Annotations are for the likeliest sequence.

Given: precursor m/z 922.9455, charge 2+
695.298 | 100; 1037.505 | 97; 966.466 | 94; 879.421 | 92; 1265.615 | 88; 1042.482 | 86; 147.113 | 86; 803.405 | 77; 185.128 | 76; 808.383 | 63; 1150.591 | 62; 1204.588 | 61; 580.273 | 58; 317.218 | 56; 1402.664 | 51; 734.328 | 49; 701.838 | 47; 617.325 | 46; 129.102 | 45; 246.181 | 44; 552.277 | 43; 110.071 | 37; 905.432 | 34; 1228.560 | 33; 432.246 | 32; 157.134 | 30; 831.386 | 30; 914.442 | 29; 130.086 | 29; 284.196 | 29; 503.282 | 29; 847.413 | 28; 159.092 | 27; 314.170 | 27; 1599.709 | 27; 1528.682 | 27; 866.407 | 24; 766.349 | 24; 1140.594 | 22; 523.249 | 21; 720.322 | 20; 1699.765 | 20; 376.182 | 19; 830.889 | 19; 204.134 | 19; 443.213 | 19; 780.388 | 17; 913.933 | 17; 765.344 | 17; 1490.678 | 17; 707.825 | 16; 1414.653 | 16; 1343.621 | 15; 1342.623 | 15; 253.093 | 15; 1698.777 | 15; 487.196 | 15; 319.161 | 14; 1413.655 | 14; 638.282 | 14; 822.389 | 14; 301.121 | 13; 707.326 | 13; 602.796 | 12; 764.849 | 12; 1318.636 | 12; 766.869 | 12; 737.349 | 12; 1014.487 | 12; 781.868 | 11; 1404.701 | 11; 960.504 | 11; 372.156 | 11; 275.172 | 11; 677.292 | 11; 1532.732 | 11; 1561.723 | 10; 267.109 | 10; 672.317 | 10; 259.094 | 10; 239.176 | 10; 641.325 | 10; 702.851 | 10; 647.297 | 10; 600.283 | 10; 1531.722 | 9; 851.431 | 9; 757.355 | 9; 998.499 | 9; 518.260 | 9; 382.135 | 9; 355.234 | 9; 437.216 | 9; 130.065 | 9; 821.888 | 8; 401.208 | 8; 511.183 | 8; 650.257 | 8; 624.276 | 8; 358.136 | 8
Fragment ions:
147.11  y1 +K
246.18  y2 +V
317.22  y3 +A
432.25  y4 +D
503.28  y5 +A
617.33  y6 +N
803.41  y7 +W
966.47  y8 +Y
1037.51  y9 +A
1150.59  y10 +L
1265.62  y11 +D
1402.66  y12 +H
701.84  y12^2
1531.72  y13 +E
830.89  y14^2 +E
866.41  y15^2 +A
185.13  b2 +LA
314.17  b3 +E
443.21  b4 +E
580.27  b5 +H
695.30  b6 +D
808.38  b7 +L
879.42  b8 +A
1042.48  b9 +Y
1228.56  b10 +W
1413.66  b12 +NA
707.33  b12^2
1528.68  b13 +D
1599.71  b14 +A
1698.78  b15 +V
129.10  y1-H2O
130.09  y1-NH3
757.36  y13-H2O^2
677.29  b6-H2O
157.13  a2
552.28  a5
780.39  a7
851.43  a8
1014.49  a9
913.93  precursor-H2O^2
253.09  int(HD)
259.09  int(EE)
267.11  int(EH)
382.14  int(EHD)
437.22  int(HDLA)
487.20  int(WNAD)
110.07  immonium H
159.09  immonium W
707.83  b12^2 M+1
831.39  y14^2 M+1
914.44  precursor-H2O^2 M+1
1414.65  b12 M+1
1532.73  y13 M+1
Assignment: LAEEHDLAYWNADAVK
Reliability: confident
Not ruled out: none close
Mods: none
Formula: C83H121N21O27
Monoisotopic mass: 1843.8741 Da
Mass error: +1.3 ppm
Intensity explained: 73%
Precursor neutral mass: 1843.876 Da
Order not shown by the fragments: none
Likely also present: LAVAGDNPM[Oxidation]LLSEQDAGK/2 at m/z 922.96, with y2 204.13, y3 275.17, b3 284.20, b4 355.23, y5 518.26, b7 641.33, y6 647.30, y7 734.33, y8 847.41, y9 960.50, b10 998.50, y11 1204.59, y12 1318.64, y14 1490.68, y15 1561.72

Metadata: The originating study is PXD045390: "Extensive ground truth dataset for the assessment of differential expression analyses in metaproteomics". Digestion protease: trypsin. Instrument: Orbitrap Exploris 480 (fragmentation by HCD).